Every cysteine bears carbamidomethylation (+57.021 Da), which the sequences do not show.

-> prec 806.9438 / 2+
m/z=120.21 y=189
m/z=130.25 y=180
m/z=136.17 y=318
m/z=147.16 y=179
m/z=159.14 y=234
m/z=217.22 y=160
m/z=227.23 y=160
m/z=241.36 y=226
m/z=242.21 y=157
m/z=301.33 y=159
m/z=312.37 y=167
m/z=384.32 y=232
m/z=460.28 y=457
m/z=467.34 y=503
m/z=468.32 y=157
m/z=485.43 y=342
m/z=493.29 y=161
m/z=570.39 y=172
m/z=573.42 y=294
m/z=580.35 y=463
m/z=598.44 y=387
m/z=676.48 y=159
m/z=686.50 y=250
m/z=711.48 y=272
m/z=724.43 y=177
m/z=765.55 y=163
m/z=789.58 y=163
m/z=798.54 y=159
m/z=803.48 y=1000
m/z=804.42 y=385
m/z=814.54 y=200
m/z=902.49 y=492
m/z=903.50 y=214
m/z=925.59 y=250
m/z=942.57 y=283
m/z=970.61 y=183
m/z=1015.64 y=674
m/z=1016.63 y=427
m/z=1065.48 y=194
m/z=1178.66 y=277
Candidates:
1) [Acetyl]-LLDTILVPAAASGDSK, 0.35
Peak identities: 130.25 = y1-NH3, 147.16 = y1, 217.22 = y2-NH3, 241.36 = a2, 384.32 = b3, 467.34 = b4-H2O, 468.32 = b4-H2O isotope, 485.43 = b4, 493.29 = y5, 570.39 = a5, 580.35 = b5-H2O, 598.44 = b5, 711.48 = b6, 803.48 = y9, 804.42 = y9 isotope, 902.49 = y10, 903.50 = y10 isotope, 1015.64 = y11, 1016.63 = y11 isotope

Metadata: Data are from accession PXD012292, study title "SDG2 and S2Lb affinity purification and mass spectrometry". Organism of origin: Arabidopsis thaliana. Conditions of this sample: material: seedlings; time: 10 days old. Proteins were cut into peptides with trypsin. Instrument = Orbitrap Fusion. Fragments were measured at unit resolution, so match them within 0.5 m/z.